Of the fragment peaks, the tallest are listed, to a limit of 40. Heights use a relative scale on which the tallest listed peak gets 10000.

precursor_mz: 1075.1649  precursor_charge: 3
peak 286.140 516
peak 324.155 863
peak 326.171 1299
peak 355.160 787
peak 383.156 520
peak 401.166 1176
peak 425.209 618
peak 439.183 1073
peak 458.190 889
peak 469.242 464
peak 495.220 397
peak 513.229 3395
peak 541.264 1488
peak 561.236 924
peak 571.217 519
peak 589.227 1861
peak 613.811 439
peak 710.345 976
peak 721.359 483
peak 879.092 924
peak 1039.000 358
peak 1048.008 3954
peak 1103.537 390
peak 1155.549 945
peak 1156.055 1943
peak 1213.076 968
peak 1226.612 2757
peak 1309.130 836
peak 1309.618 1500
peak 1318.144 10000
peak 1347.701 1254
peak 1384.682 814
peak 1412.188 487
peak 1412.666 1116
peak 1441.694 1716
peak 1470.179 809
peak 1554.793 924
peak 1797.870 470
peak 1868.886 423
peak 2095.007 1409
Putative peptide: NGLDGMPLDSQPEANELGGTPSGFKGEVYSR as its M+1 isotope [90%]
Chemical formula: C137H212N38O50S
Theoretical neutral mass: 3221.4935 Da
Intensity explained: 71%
Backbone bonds with an ion: 13 of 30
Measured neutral mass: 3222.473 Da (M+1 peak)
Order not fixed by the main ion series: N1-D4, G5-M6, P7-L8, S10-Q11, P12-E13, N15-E16, G19-T20, P21-K25, G26-V28, Y29-R31
Fragment annotation: 425.209 -> y3; 710.345 -> y6; 1226.612 -> y11; 613.811 -> y11 2+; 1384.682 -> y13; 1441.694 -> y14; 721.359 -> y14 2+; 1554.793 -> y15; 1797.870 -> y17; 1868.886 -> y18; 2095.007 -> y20; 1048.008 -> y20 2+; 1155.549 -> y22 2+; 1213.076 -> y23 2+; 1318.144 -> y25 2+; 1412.188 -> y27 2+; 1039.000 -> y20-H2O 2+; 1103.537 -> y21-NH3 2+; 1309.130 -> y25-H2O 2+; 1309.618 -> y25-NH3 2+; 383.156 -> b4-NH3; 571.217 -> b6-NH3; 286.140 -> internal GLD; 326.171 -> internal PLD; 355.160 -> internal QPE; 541.264 -> internal PLDSQ; 1156.055 -> y22 2+ 13C

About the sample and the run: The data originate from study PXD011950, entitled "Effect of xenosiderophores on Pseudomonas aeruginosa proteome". The sample was obtained from Pseudomonas aeruginosa PAO1. The sample: strain: PAO1; material: cell lysate; medium: iron-starvation medium. Digested with trypsin. The instrument was Q Exactive.